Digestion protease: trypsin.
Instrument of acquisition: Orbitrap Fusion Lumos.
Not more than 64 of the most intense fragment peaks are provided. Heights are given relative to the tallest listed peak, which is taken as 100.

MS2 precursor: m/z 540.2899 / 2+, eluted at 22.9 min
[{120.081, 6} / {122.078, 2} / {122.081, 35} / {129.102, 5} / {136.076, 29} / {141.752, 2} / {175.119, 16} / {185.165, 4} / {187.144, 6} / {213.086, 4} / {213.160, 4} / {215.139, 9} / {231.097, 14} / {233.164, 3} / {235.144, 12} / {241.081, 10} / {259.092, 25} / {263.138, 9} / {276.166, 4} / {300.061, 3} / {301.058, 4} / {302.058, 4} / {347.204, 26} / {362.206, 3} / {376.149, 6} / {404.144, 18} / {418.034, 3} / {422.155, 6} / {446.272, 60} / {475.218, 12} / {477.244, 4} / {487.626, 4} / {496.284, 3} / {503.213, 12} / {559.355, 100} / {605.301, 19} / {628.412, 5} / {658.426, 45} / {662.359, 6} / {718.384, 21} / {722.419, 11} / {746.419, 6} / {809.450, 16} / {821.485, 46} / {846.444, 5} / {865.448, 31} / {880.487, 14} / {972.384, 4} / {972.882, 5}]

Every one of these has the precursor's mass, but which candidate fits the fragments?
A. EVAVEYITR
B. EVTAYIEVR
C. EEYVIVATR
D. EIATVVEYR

The answer is C.

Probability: 0.99
Peak labels: immonium Y = 136.08, y1 = 175.12, VI-CO internal = 185.17, VI internal = 213.16, a2 = 231.10, YV-CO internal = 235.14, b2-H2O = 241.08, b2 = 259.09, YV internal = 263.14, y2 = 276.17, y3 = 347.20, b3-H2O = 404.14, b3 = 422.16, y4 = 446.27, b4-H2O = 503.21, y5 = 559.36, y6 = 658.43, y7 = 821.49